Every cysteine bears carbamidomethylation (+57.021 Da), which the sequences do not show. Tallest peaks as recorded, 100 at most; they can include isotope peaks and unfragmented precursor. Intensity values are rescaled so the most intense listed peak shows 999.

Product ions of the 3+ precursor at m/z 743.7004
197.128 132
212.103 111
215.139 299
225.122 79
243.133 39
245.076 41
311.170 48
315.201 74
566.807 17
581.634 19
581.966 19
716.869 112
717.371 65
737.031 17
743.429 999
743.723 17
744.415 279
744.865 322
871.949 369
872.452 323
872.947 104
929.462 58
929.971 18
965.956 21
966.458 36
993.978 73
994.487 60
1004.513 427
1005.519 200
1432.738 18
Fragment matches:
1004.513,y9+
566.807,y10++
1432.738,y12+
716.869,y12++
871.949,y15++
929.462,y16++
993.978,y17++
243.133,b2+
225.122,b2-H2O+
215.139,a2+
212.103,int(PN)
245.076,int(ED)
311.170,int(PNV)
717.371,y12++ isotope
872.452,y15++ isotope
872.947,y15++ 2nd isotope
929.971,y16++ isotope
994.487,y17++ isotope
1005.519,y9+ isotope
Leading candidate: ELEDPNVWNKPEYAQALGR
Assignment confidence: highly likely
Lower-ranked matches: nothing close
Mods: none; Monoisotopic mass: 2228.0862 Da; Matched intensity: 56%; Cleavages seen: 6 of 18; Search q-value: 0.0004; Protein's organism: Pseudomonas putida; Residues whose order the peaks leave open: E1-L2, P5-V7, W8-N9, P11-R19

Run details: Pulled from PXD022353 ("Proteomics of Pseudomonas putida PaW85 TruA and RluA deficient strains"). Sample source (organism): Pseudomonas putida KT2440. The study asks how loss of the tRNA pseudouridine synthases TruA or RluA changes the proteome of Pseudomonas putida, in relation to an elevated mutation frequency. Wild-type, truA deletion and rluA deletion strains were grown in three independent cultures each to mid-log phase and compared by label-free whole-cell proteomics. Conditions of this sample: strain: PaW85 (KT2440 isogenic); material: whole cells; genotype: rluA deletion; medium: M9 glucose + casamino acids; time: mid-log phase. Cleavage enzyme: trypsin. The peptides were measured on LTQ Orbitrap XL.